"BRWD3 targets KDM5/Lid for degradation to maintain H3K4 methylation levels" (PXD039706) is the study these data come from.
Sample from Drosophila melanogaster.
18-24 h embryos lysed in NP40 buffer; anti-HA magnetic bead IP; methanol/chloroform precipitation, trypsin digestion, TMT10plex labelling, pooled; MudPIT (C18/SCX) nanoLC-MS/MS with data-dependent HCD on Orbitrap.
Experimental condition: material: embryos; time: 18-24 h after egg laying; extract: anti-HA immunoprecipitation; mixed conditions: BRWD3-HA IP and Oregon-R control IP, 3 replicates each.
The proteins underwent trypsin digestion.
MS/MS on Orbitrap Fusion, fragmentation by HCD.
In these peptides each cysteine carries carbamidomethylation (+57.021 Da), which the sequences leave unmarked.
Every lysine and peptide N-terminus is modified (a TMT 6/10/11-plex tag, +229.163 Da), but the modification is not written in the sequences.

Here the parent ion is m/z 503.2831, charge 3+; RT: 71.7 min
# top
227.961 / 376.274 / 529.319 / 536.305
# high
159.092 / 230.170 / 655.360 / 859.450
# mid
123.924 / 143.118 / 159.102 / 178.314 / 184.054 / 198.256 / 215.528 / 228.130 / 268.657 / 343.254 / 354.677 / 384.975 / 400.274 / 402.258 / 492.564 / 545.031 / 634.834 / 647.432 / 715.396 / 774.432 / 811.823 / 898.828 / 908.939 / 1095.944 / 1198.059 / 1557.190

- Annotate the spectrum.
  376.274 y1 +K, 536.305 y2 +C, 268.657 y2++, 343.254 b1 +L, 400.274 b2 +G, 529.319 b3 +E, 715.396 b4 +W, 859.450 b6 +SG, 159.092 W immonium, 230.170 cleaved tag

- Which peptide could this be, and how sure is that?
  * LGEWSGLCK [99%]

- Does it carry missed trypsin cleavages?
  Missed cleavages: none.

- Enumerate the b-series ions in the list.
  b1, b2, b3, b4 and b6.

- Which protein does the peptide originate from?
  Small ribosomal subunit protein eS12 (RpS12, P80455), residues 92 to 100.

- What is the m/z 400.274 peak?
  The m/z 400.274 peak is b2, meaning the first 2 residues (LG), charge 1+.